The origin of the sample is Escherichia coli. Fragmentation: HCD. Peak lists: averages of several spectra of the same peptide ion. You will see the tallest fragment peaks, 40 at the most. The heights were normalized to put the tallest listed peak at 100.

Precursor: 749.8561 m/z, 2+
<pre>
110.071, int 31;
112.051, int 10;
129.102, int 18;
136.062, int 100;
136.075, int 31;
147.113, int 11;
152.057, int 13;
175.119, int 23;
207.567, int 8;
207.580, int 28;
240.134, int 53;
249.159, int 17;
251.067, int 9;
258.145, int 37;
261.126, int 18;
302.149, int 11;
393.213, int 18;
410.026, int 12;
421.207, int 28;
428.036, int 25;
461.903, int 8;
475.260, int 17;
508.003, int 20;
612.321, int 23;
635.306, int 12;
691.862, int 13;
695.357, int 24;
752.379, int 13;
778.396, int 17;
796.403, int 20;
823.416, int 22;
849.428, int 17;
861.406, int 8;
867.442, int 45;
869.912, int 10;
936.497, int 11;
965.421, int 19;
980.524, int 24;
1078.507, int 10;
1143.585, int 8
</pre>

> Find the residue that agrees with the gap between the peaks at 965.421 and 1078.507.
The match is leucine or isoleucine (L/I): gap 113.086, residue mass 113.084.

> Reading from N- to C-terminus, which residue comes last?
Arginine [R].

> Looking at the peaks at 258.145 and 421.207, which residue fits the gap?
The gap comes to 163.062. The residue that fits is tyrosine (Y), residue mass 163.063.

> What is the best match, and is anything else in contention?
- GSLYIATT(+79.97)HTQAR: 0.85
- GSLYIAT(+79.97)THTQAR: 0.15
The peaks do not settle the modification site.

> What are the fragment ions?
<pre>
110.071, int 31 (immonium H);
112.051, int 10 (unknown);
129.102, int 18 (unknown);
136.062, int 100 (unknown);
136.075, int 31 (immonium Y);
147.113, int 11 (unknown);
152.057, int 13 (unknown);
175.119, int 23 (y1);
207.567, int 8 (unknown);
207.580, int 28 (unknown);
240.134, int 53 (b3-H2O);
249.159, int 17 (unknown);
251.067, int 9 (unknown);
258.145, int 37 (b3);
261.126, int 18 (unknown);
302.149, int 11 (unknown);
393.213, int 18 (a4);
410.026, int 12 (unknown);
421.207, int 28 (b4);
428.036, int 25 (unknown);
461.903, int 8 (unknown);
475.260, int 17 (y4);
508.003, int 20 (unknown);
612.321, int 23 (y5);
635.306, int 12 (unknown);
691.862, int 13 (unknown);
695.357, int 24 (y6-H3PO4);
752.379, int 13 (unknown);
778.396, int 17 (unknown);
796.403, int 20 (y7-H3PO4);
823.416, int 22 (unknown);
849.428, int 17 (unknown);
861.406, int 8 (unknown);
867.442, int 45 (y8-H3PO4);
869.912, int 10 (unknown);
936.497, int 11 (unknown);
965.421, int 19 (y8);
980.524, int 24 (y9-H3PO4);
1078.507, int 10 (y9);
1143.585, int 8 (y10-H3PO4)
</pre>

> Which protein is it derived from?
HTH-type transcriptional regulator CysB (cysB, P0A9F3), residues 93 to 105.

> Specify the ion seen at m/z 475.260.
That's y4 at m/z 475.260, in other words the last 4 residues (TQAR), charge 1+.

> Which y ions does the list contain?
y1, y4, y5, y8 and y9.

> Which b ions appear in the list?
b3 and b4.